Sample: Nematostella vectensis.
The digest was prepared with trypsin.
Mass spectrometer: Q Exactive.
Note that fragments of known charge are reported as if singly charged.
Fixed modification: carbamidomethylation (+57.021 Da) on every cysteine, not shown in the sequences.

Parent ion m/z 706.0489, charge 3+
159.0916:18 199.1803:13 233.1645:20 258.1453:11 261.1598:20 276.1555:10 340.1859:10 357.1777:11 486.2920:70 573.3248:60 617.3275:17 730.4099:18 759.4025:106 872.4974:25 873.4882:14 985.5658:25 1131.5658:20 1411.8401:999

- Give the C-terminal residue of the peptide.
  Lysine, K.

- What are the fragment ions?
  {"159.0916": "immonium W", "233.1645": "a2", "258.1453": "y2-H2O", "261.1598": "b2", "276.1555": "y2", "340.1859": "int. PLE", "357.1777": "int. IDQ", "486.2920": "y4", "573.3248": "y5", "617.3275": "b5", "730.4099": "b6", "759.4025": "y6", "985.5658": "y8", "1131.5658": "b10"}

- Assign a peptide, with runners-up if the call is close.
  * FLIDQITDGQLLWSPLEK | 0.99

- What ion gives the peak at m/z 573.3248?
  Ion y5 is the peak at m/z 573.3248: the last 5 residues (SPLEK), charge 1+.

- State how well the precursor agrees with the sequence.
  Error -0.2 ppm vs. calculated m/z 706.0490.

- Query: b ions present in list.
  b2, b5, b6 and b10.

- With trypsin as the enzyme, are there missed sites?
  No missed sites.